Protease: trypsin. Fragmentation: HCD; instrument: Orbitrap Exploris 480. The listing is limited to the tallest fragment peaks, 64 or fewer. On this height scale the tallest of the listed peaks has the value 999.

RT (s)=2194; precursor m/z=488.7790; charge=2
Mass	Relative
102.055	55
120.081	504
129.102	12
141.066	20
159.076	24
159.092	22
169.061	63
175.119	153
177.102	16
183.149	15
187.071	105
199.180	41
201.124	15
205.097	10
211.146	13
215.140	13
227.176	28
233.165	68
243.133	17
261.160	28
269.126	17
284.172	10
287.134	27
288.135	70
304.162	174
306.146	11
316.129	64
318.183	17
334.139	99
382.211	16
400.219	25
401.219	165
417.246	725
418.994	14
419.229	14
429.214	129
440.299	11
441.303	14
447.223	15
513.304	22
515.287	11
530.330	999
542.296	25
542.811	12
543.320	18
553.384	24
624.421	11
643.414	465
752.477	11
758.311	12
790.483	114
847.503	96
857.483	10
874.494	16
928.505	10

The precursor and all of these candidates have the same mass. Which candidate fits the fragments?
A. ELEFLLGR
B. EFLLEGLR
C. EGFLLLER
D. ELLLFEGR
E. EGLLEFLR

C.

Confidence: firm, 99%
Peak labels: a(1) 102.055, immonium F 120.081, a(2) 159.076, b(2)-H2O 169.061, y(1) 175.119, internal GF-CO 177.102, b(2) 187.071, internal LL-CO 199.180, internal GF 205.097, internal LE-CO 215.140, internal LL 227.176, internal FL-CO 233.165, internal LE 243.133, internal FL 261.160, y(2)-NH3 287.134, y(2) 304.162, a(3) 306.146, b(3)-H2O 316.129, internal GFL 318.183, b(3) 334.139, y(3)-NH3 400.219, y(3) 417.246, a(4) 419.229, b(4)-H2O 429.214, b(4) 447.223, y(4)-NH3 513.304, y(4) 530.330, b(5)-H2O 542.296, y(5) 643.414, y(6) 790.483, y(7) 847.503